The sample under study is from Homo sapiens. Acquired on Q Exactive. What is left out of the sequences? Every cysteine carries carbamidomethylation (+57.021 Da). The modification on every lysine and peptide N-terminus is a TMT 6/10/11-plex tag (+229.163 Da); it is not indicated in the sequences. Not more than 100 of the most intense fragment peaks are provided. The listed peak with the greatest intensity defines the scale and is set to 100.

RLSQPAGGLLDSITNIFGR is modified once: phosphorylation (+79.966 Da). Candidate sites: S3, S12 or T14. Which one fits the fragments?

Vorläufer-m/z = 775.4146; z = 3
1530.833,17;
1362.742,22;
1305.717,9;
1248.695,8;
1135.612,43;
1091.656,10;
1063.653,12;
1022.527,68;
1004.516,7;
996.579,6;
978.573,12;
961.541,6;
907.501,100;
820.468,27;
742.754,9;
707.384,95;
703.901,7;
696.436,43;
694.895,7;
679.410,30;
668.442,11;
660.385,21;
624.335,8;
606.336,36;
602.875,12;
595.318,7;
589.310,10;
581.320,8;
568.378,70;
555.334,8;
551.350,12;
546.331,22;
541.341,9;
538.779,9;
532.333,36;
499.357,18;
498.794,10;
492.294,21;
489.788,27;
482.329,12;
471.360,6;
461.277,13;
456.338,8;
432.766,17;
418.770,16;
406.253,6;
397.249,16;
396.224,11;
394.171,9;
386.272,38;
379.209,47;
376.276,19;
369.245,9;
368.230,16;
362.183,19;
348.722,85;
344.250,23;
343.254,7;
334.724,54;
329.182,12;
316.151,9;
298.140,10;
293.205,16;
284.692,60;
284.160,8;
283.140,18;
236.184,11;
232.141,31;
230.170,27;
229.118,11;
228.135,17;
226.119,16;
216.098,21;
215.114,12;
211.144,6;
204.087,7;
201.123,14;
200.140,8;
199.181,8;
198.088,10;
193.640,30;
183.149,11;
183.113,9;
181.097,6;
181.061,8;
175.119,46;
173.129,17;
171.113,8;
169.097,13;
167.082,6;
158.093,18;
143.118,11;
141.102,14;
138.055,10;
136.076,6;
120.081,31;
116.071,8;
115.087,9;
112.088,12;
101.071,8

The site is S3, and the peptide is written RLS[+79.9663]QPAGGLLDSITNIFGR. S3 accounts for y8 at 907.501, y9 at 1022.527 and y10 at 1135.612, which S12 cannot do. Putting the modification on S3 matches y6 at 707.384, y8 at 907.501 and y9 at 1022.527; putting it on T14 does not.

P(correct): 99%
Peak assignments: 101.071 [imm Q], 112.088 [imm R-NH3], 120.081 [imm F], 141.102 [PA-CO internal], 143.118 [GL-CO internal], 158.093 [y1-NH3], 169.097 [PA internal], 171.113 [GL internal], 173.129 [SI-CO internal], 175.119 [y1], 183.113 [SI-H2O internal], 193.640 [b1^2], 198.088 [TN-H2O internal], 200.140 [NI-CO internal], 201.123 [SI internal], 215.114 [y2-NH3], 216.098 [TN internal], 226.119 [QP internal], 228.135 [NI internal], 229.118 [LD internal], 230.170 [whole tag], 232.141 [y2], 283.140 [PAGG internal], 284.692 [b3-H3PO4^2], 298.140 [LDS-H2O internal], 316.151 [LDS internal], 329.182 [ITN internal], 348.722 [b4-H3PO4^2], 362.183 [y3-NH3], 379.209 [y3], 386.272 [b1], 396.224 [PAGGL internal], 397.249 [b5-H3PO4^2], 432.766 [b6-H3PO4^2], 461.277 [b7-H3PO4^2], 471.360 [a2], 482.329 [b2-NH3], 489.788 [b8-H3PO4^2], 492.294 [y4], 499.357 [b2], 538.779 [b8^2], 546.331 [b9-H3PO4^2], 568.378 [b3-H3PO4], 589.310 [y5-NH3], 595.318 [b9^2], 602.875 [b10-H3PO4^2], 606.336 [y5], 660.385 [b11-H3PO4^2], 696.436 [b4-H3PO4], 703.901 [b12-H3PO4^2], 707.384 [y6], 742.754 [p-H3PO4^3], 820.468 [y7], 907.501 [y8], 978.573 [b8-H3PO4], 1004.516 [y9-H2O], 1022.527 [y9], 1091.656 [b9-H3PO4], 1135.612 [y10], 1248.695 [y11], 1305.717 [y12], 1362.742 [y13], 1530.833 [y15]